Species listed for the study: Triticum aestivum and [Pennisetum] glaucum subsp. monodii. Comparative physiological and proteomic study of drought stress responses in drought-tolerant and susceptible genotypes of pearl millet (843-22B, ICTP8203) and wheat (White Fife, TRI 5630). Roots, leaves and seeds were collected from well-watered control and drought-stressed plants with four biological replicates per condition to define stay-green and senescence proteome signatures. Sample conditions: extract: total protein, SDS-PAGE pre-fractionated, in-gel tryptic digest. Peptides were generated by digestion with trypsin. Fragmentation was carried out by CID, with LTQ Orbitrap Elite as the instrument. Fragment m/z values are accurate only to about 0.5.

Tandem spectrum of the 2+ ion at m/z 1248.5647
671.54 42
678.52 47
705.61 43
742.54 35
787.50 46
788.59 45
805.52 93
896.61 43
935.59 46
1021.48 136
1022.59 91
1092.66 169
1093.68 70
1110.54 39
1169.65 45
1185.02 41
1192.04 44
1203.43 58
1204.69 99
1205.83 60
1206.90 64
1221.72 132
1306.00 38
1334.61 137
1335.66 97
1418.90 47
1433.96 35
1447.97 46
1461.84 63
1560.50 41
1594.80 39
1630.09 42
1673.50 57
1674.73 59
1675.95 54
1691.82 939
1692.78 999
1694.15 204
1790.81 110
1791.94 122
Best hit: YYDTYVPFLLEASNDDNSDVR
Est. probability: 0.90
Modifications: none
Elemental formula: C111H158N26O40
Precursor mass error: +0.8 ppm
Intensity explained: 73%
Backbone bonds with an ion: 8 of 20
Stretches of unproven order: Y1-Y5, F8-L9, S13-D15, D16-R21
Ions assigned: 678.52 a5, 705.61 y6, 787.50 b6-H2O, 805.52 b6, 1021.48 y9, 1022.59 y9 iso1, 1092.66 y10, 1093.68 y10 iso1, 1203.43 y11-H2O, 1204.69 y11-NH3, 1205.83 y11-NH3 iso1, 1221.72 y11, 1334.61 y12, 1335.66 y12 iso1, 1594.80 y14, 1691.82 y15, 1692.78 y15 iso1, 1790.81 y16